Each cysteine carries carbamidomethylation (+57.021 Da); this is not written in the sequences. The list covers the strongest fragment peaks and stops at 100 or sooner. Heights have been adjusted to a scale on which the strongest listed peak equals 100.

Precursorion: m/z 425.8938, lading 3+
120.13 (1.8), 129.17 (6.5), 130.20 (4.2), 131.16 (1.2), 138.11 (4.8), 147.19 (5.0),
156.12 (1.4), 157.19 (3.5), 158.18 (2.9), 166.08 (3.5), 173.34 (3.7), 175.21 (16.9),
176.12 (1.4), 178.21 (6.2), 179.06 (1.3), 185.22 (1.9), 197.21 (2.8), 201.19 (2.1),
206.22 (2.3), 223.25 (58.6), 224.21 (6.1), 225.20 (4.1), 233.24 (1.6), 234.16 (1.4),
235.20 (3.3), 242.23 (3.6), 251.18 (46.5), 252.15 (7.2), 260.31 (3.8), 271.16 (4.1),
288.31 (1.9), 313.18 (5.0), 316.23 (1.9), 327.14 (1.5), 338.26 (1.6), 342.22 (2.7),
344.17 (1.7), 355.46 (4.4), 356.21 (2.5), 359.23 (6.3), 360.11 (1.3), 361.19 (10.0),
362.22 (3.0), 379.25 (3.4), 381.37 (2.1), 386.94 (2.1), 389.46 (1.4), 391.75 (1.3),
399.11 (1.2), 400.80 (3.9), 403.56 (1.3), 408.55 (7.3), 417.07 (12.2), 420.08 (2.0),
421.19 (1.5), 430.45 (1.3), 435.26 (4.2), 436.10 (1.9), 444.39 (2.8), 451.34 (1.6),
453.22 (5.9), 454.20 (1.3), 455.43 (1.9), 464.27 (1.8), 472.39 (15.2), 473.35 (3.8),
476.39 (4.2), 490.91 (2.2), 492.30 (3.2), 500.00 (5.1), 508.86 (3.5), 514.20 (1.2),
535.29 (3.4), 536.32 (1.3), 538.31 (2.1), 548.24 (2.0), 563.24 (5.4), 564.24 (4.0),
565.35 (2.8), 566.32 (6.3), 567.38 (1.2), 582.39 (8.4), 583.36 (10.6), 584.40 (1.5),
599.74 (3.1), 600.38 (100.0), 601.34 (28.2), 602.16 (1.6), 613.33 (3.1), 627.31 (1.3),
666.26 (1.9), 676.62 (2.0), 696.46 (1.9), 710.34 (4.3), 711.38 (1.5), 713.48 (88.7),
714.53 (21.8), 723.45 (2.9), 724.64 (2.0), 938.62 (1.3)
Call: HSLDLPHSELK - 0.90
Molecular formula: C56H90N16O18
Theoretical neutral mass: 1274.6619 Da
Bond coverage: 7 of 10
Source protein: Microtubule-associated serine/threonine-protein kinase 2 (MAST2, Q6P0Q8)
Residues the ladder does not order: H1-D4
What each peak is:
* 147.19 = y1
* 197.21 = a2
* 260.31 = y2
* 400.80 = b7++
* 444.39 = b8++
* 453.22 = b4
* 454.20 = b4 M+1
* 476.39 = y4
* 508.86 = b9++
* 566.32 = b5
* 567.38 = b5 M+1
* 613.33 = y5
* 710.34 = y6
* 711.38 = y6 M+1

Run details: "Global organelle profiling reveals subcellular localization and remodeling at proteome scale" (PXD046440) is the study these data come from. Organisms in this study: Homo sapiens and Human coronavirus OC43. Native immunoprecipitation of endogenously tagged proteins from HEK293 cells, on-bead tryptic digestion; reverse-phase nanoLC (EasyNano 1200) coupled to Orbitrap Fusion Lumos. Enzyme used for proteolysis: trypsin. MS instrument: Orbitrap Fusion Lumos | fragmentation: HCD. The fragment scans are low resolution (about ±0.5 m/z).